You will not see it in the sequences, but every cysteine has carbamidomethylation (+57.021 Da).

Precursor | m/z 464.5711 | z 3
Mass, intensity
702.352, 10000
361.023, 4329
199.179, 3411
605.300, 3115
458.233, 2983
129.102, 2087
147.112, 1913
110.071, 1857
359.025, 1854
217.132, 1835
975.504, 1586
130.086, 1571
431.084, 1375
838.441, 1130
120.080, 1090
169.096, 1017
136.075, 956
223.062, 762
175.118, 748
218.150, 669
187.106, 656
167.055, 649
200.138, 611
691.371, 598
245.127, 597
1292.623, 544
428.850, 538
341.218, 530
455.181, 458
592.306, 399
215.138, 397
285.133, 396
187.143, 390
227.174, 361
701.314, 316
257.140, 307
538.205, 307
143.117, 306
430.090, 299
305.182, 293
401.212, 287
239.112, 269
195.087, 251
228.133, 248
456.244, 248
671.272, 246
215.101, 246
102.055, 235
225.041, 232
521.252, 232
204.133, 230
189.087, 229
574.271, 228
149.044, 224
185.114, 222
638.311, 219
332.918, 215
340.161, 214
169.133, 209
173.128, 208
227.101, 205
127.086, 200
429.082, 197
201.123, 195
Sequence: VDTTHFVCTLAK
Probability correct: 99%
Formula: C61H98N16O19S
Theoretical neutral mass: 1390.6915 Da
Mass error: -0.0 ppm
Backbone bonds with an ion: 8 of 11
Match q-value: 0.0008
Residues whose order the peaks leave open: C8-L10
Peak identities: 110.071: Imm-H | 120.080: Imm-F | 129.102: y1-H2O | 130.086: y1-NH3 | 147.112: y1 | 187.106: a2 | 200.138: y2-H2O | 201.123: y2-NH3 | 215.101: b2 | 218.150: y2 | 340.161: int(TTH) | 455.181: int(DTTH) | 592.306: y5 | 638.311: y11-NH3++ | 691.371: y6 | 701.314: b6 | 838.441: y7 | 975.504: y8 | 1292.623: y11

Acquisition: Sample origin: Saccharomycopsis capsularis. Recorded for this sample: strain: CBS7262; material: cells; treatment: sporulation conditions; medium: YM agar; time: 24 days at 25°C. Protein cleavage by trypsin. Instrument = Q Exactive. Fragment peaks have been charge-reduced to 1+ wherever their charge could be determined.